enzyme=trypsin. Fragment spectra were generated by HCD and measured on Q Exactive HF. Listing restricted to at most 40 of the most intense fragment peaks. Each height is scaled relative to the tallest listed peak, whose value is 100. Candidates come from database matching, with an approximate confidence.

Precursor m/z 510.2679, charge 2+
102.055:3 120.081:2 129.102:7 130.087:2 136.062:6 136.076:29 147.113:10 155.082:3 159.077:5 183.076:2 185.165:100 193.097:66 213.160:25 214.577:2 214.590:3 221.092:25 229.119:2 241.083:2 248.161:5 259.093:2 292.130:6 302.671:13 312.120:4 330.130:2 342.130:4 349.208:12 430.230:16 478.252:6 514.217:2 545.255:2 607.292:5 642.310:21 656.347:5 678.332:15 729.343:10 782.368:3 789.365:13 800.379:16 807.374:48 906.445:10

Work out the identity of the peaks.
m/z 102.055: Imm-E
m/z 129.102: y1-18
m/z 130.087: y1-17
m/z 147.113: y1
m/z 185.165: a2
m/z 213.160: b2
m/z 229.119: int(VE)
m/z 241.083: int(EE-18)
m/z 248.161: y2
m/z 259.093: int(EE)
m/z 312.120: int(EAE-18)
m/z 330.130: int(EAE)
m/z 349.208: y3
m/z 478.252: y4
m/z 607.292: y5
m/z 678.332: y6
m/z 789.365: y7-18
m/z 807.374: y7
m/z 906.445: y8

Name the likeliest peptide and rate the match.
LVEAEETTK
ID confidence: 99%
Runners-up: n/a

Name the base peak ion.
The ion observed at m/z 185.165 is a2. It represents the first 2 residues (LV), charge 1+, minus CO.

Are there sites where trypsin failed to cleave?
There are none.

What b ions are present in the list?
b2.